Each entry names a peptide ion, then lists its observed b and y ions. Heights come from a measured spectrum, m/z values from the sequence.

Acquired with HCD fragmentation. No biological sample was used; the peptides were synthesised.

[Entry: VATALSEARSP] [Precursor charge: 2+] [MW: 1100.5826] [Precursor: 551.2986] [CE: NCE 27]
m/z;相対強度;帰属
116.071;12;y1+
171.113;25;b2+
203.103;9;y2+
272.160;18;b3+
343.198;14;b4+
359.204;6;y3+
380.203;8;y7++
415.722;1;y8++
430.241;22;y4+
450.251;1;b9++
456.282;12;b5+
466.246;14;y9++
493.767;2;b10++
501.764;2;y10++
543.314;2;b6+
559.283;25;y5+
646.315;100;y6+
759.400;51;y7+
830.437;23;y8+
899.495;6;b9+
931.484;26;y9+
986.527;5;b10+
1002.521;7;y10+
$$$$

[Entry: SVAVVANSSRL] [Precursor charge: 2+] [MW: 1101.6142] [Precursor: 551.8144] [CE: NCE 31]
m/z;相対強度;帰属
187.108;50;b2+
258.145;82;b3+
288.203;3;y2+
357.213;35;b4+
373.711;5;y7++
375.235;3;y3+
456.282;5;b5+
458.764;1;y9++
462.267;8;y4+
486.267;1;b10++
576.310;30;y5+
647.347;81;y6+
728.394;1;b8+
746.416;100;y7+
845.484;31;y8+
916.521;50;y9+
$$$$

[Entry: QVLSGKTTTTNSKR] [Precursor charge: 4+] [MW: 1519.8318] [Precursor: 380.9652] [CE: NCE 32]
m/z;相対強度;帰属
175.119;90;y1+
195.627;10;y3++
228.134;7;b2+
252.648;10;y4++
303.172;23;y5++
303.214;18;y2+
346.196;10;y9+++
353.696;34;y6++
365.204;10;y10+++
390.246;67;y3+
394.214;100;y11+++
404.220;37;y7++
428.250;9;b4+
431.909;22;y12+++
454.743;48;y8++
504.289;70;y4+
518.791;11;y9++
547.302;20;y10++
566.304;2;b11++
590.818;46;y11++
605.337;49;y5+
647.360;7;y12++
706.384;36;y6+
807.432;19;y7+
908.480;19;y8+
$$$$

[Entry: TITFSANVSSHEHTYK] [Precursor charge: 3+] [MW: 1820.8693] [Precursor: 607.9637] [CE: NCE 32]
m/z;相対強度;帰属
147.113;16;y1+
215.139;61;b2+
310.176;13;y2+
316.187;13;b3+
411.224;11;y3+
544.262;6;y9++
548.283;14;y4+
601.283;11;y10++
636.802;22;y11++
677.325;10;y5+
680.318;65;y12++
753.852;29;y13++
804.376;100;y14++
814.384;14;y6+
901.416;27;y7+
988.448;59;y8+
1087.517;17;y9+
1201.560;19;y10+
1272.597;15;y11+
1359.629;19;y12+
$$$$

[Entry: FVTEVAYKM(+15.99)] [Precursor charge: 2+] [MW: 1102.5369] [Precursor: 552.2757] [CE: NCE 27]
m/z;相対強度;帰属
166.053;11;y1+
247.144;42;b2+
294.148;19;y2+
348.192;9;b3+
429.207;9;y7++
457.212;17;y3+
477.234;8;b4+
478.742;1;y8++
528.249;32;y4+
576.303;3;b5+
627.317;34;y5+
647.340;3;b6+
756.360;16;y6+
810.403;1;b7+
857.407;100;y7+
956.476;6;y8+
$$$$

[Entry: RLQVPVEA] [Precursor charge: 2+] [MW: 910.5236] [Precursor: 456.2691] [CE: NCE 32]
m/z;相対強度;帰属
219.098;5;y2+
249.163;3;b4++
270.192;2;b2+
297.690;8;b5++
398.251;21;b3+
415.219;5;y4+
497.319;100;b4+
594.372;3;b5+
693.441;56;b6+
822.483;12;b7+
$$$$